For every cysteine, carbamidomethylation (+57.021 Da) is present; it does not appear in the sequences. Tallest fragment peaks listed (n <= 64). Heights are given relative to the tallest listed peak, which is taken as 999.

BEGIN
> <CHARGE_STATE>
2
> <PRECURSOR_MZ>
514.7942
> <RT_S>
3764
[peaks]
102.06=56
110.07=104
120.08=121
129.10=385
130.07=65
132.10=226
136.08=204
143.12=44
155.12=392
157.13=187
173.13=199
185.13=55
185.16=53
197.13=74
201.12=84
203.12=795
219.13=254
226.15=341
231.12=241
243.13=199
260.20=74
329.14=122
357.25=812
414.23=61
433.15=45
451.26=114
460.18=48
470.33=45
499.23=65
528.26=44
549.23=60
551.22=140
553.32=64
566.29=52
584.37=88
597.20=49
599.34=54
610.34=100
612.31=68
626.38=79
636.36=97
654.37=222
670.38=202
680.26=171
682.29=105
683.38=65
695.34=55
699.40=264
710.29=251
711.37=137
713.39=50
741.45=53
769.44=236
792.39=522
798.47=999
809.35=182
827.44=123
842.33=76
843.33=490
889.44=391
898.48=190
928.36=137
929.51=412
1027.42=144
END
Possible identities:
  VMVDNIPKL | very strong
PTMs: none
Calculated monoisotopic mass: 1027.5736 Da
Explained intensity: 35%
Cleavages seen: 8 of 8
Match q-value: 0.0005
From protein: Exocyst complex component 6B (EXOC6B, Q9Y2D4)
Explained peaks: 132.10 = y(1); 203.12 = a(2); 231.12 = b(2); 260.20 = y(2); 329.14 = internal VDN; 357.25 = y(3); 460.18 = internal MVDN; 470.33 = y(4); 584.37 = y(5); 699.40 = y(6); 798.47 = y(7); 929.51 = y(8)

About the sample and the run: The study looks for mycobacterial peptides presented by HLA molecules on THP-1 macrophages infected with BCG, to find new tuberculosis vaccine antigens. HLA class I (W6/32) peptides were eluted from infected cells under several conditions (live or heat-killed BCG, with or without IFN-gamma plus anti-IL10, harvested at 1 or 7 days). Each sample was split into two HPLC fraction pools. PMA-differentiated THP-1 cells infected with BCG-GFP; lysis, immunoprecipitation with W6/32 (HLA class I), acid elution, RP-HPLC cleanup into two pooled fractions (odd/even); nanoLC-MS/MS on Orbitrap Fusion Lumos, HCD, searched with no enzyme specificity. Conditions of this sample: organism: Homo sapiens infected with Mycobacterium bovis BCG; strain: THP-1; material: macrophage-like cells (PMA-differentiated); treatment: infection with BCG-GFP; extract: HLA class I-bound peptides (W6/32 immunoprecipitation); fraction: pooled even HPLC fractions. These peptides were analyzed without prior protease digestion. Which instrument? Orbitrap Fusion Lumos.